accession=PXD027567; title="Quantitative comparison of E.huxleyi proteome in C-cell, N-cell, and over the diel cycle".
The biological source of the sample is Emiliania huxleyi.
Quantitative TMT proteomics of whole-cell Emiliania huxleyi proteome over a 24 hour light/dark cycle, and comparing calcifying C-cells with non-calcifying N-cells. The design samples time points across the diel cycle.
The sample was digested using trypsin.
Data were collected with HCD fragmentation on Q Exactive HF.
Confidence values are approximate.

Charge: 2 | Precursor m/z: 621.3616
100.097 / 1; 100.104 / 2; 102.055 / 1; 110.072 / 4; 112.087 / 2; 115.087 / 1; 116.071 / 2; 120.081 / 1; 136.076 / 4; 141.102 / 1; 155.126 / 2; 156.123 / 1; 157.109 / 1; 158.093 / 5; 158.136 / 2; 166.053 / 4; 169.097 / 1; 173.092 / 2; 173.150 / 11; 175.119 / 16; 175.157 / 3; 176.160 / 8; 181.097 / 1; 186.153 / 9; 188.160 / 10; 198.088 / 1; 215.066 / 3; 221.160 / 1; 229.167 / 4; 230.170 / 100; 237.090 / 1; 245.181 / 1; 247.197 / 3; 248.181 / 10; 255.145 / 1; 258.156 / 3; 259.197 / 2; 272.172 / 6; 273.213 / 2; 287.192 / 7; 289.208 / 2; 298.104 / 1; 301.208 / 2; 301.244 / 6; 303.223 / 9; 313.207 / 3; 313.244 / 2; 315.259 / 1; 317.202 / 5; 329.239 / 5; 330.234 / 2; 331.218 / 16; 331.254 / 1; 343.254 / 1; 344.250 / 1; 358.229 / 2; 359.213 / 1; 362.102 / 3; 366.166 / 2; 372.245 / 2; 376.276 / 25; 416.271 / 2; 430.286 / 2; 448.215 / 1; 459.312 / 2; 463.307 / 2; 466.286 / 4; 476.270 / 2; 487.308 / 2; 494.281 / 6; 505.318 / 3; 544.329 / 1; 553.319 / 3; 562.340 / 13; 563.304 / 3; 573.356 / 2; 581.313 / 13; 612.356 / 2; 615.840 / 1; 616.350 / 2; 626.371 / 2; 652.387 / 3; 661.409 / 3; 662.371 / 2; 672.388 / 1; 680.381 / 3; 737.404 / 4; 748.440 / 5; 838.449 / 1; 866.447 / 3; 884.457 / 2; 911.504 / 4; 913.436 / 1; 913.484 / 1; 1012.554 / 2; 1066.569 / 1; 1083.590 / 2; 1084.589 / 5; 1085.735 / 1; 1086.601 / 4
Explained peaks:
* 102.055 = immonium E
* 136.076 = immonium Y
* 230.170 = whole tag
* 303.223 = a1
* 331.218 = b1
* 376.276 = y1
* 466.286 = a2
* 476.270 = b2-H2O
* 487.308 = y2-H2O
* 494.281 = b2
* 505.318 = y2
* 544.329 = y3-H2O
* 553.319 = a3
* 562.340 = y3
* 563.304 = b3-H2O
* 581.313 = b3
* 612.356 = prec-H2O²⁺
* 652.387 = a4
* 661.409 = y4
* 662.371 = b4-H2O
* 680.381 = b4
* 737.404 = b5
* 748.440 = y5
* 838.449 = a6
* 866.447 = b6
* 911.504 = y6
Peptide: (+229.16)-TYSVGEK(+229.16)
Assignment confidence: confident
Modifications: a TMT 6/10/11-plex tag on the N-terminus and a TMT 6/10/11-plex tag on K7
Calculated mass: 1240.7069 Da
Explained intensity: 52%
Protein match: Tudor domain-containing protein (EHUX00137_LOCUS3701, R1FHT0)
Observed mass: 1240.709 Da